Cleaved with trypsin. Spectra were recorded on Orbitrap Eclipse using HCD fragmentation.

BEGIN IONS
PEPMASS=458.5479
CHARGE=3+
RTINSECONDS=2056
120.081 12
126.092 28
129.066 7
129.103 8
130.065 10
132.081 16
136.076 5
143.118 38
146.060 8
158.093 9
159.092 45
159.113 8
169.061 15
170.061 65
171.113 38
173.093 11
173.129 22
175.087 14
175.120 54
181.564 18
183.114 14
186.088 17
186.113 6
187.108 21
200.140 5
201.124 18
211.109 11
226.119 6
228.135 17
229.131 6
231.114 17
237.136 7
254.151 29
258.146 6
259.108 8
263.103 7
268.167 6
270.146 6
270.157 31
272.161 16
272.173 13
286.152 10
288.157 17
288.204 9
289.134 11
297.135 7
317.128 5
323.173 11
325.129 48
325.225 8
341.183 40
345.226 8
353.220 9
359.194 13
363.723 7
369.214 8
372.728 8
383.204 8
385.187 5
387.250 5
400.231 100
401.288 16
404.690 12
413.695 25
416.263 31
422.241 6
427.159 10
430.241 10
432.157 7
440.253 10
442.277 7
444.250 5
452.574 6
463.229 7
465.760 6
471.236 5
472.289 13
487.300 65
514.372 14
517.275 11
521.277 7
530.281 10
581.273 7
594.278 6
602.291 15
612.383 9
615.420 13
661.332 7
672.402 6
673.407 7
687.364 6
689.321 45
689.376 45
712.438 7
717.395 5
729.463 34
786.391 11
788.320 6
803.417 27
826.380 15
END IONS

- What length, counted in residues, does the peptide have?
  The peptide is 11 residues long.

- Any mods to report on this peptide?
  None.

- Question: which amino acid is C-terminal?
  Arginine, i.e. R.

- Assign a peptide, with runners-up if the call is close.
  WFDVHSSDPQR, probability 99%

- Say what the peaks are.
  - imm F, 120.081
- y1-NH3+, 158.093
- imm W, 159.092
- y1+, 175.120
- y2-NH3+, 286.152
- y3-NH3+, 383.204
- y3+, 400.231
- y7-H2O++, 404.690
- y7++, 413.695
- internal HSSD, 427.159
- y8++, 463.229
- y10++, 594.278
- y5+, 602.291
- y6+, 689.321
- y7+, 826.380

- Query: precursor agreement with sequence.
  Theory gives m/z 458.5459; the error is then +4.3 ppm.

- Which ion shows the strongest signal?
  At m/z 400.231 the ion is y3+, which denotes the last 3 residues (PQR), charge 1+.